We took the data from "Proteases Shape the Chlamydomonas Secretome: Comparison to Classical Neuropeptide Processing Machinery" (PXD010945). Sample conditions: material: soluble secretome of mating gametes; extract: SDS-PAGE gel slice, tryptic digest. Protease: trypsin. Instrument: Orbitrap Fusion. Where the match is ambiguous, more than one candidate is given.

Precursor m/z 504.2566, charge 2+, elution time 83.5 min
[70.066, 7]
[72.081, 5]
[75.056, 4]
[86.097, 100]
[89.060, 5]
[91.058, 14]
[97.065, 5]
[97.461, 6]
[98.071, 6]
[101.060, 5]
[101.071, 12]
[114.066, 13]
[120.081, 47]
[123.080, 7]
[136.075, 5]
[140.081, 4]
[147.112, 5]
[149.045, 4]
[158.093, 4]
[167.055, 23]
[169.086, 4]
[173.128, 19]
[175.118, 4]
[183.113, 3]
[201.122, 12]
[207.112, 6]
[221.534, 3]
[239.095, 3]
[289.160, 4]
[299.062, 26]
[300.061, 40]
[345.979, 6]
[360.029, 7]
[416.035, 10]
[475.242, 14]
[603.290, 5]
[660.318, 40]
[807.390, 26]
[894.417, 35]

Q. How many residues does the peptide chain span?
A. 8 residues long.

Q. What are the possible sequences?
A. ISFGQWNR
How sure: secure, 99%
Alternative assignments: none in contention

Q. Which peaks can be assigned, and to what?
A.
175.12	y1
289.16	y2
475.24	y3
660.32	y5
807.39	y6
894.42	y7
201.12	b2
158.09	y1-NH3
183.11	b2-H2O
173.13	a2
86.10	immonium L/I
101.07	immonium Q
120.08	immonium F